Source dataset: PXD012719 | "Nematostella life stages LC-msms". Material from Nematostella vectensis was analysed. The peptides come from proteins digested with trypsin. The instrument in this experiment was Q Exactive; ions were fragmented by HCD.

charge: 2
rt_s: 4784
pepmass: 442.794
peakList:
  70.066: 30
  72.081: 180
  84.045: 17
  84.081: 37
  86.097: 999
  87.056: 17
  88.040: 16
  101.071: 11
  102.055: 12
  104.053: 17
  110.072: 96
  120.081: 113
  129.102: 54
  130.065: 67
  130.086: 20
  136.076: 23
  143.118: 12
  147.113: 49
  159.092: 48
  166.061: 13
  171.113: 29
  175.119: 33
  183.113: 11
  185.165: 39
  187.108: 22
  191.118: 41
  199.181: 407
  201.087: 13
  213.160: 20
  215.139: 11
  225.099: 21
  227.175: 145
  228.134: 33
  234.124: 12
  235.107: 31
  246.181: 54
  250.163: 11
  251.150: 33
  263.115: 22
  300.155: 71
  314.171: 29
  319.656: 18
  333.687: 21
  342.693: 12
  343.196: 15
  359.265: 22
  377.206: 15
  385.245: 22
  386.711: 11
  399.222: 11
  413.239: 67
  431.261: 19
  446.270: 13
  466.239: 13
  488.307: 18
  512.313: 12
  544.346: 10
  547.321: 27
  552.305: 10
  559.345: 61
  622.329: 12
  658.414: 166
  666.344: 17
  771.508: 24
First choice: LLVAEIVK [99%]
Modifications: none; Elemental formula: C42H77N9O11; Theoretical neutral mass: 883.5743 Da; Explained intensity: 71%; Bonds covered: 6 of 7; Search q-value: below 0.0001
Annotated peaks: 86.097 [immonium L/I], 199.181 [a2], 72.081 [immonium V], 658.414 [y6], 227.175 [b2], 300.155 [VAE internal], 413.239 [LVAE internal], 559.345 [y5], 246.181 [y2], 129.102 [y1-H2O], 147.113 [y1], 185.165 [LV-CO internal], 84.081 [immonium K-NH3], 314.171 [AEI internal], 171.113 [VA internal], 359.265 [y3], 213.160 [LV internal], 130.086 [y1-NH3], 488.307 [y4], 84.045 [immonium E-H2O], 201.087 [AE internal], 102.055 [immonium E], 143.118 [VA-CO internal]